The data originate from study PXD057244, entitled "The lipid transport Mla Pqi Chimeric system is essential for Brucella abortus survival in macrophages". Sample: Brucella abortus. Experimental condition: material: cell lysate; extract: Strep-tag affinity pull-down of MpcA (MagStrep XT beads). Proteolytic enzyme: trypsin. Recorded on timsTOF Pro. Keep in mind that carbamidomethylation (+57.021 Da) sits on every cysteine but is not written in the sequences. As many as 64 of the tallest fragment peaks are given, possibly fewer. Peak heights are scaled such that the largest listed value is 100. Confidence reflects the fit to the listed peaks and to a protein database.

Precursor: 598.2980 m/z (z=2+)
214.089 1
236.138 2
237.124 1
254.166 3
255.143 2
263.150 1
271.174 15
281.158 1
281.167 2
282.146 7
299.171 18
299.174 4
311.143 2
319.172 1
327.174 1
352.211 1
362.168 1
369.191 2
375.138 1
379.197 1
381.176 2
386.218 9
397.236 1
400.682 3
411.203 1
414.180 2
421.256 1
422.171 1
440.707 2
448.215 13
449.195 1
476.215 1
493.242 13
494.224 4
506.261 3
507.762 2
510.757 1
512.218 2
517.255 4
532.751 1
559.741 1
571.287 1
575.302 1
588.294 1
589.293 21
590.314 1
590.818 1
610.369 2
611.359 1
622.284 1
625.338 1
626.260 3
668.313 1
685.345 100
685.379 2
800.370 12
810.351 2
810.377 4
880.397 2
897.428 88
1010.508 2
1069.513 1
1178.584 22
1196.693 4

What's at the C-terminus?
Arginine, R.

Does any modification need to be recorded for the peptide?
No, nothing to report.

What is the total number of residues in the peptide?
The peptide has 11 residues.

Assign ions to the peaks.
685.345 -> y6; 897.428 -> y8; 589.293 -> p-H2O++; 299.171 -> b3; 271.174 -> a3; 493.242 -> b5-H2O; 800.370 -> y7; 386.218 -> y3; 282.146 -> b3-NH3; 517.255 -> y4; 494.224 -> b5-NH3; 810.377 -> b8; 626.260 -> int(PDPAMN); 1010.508 -> y9; 880.397 -> y8-NH3; 381.176 -> int(PDPA); 414.180 -> int(PAMN); 512.218 -> int(PDPAM); 369.191 -> y3-NH3; 255.143 -> y2-NH3; 440.707 -> y8-NH3++; 281.158 -> b3-H2O; 588.294 -> y5; 668.313 -> y6-NH3; 379.197 -> b4-NH3

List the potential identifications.
#1 QGLPDPAMNPR - 99%

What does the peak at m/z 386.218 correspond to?
The identity of the m/z 386.218 peak is y3: the last 3 residues (NPR), charge 1+.

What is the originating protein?
Probable transcriptional regulatory protein BruAb1_1702 (BruAb1_1702, Q57BG3), residues 38 to 48.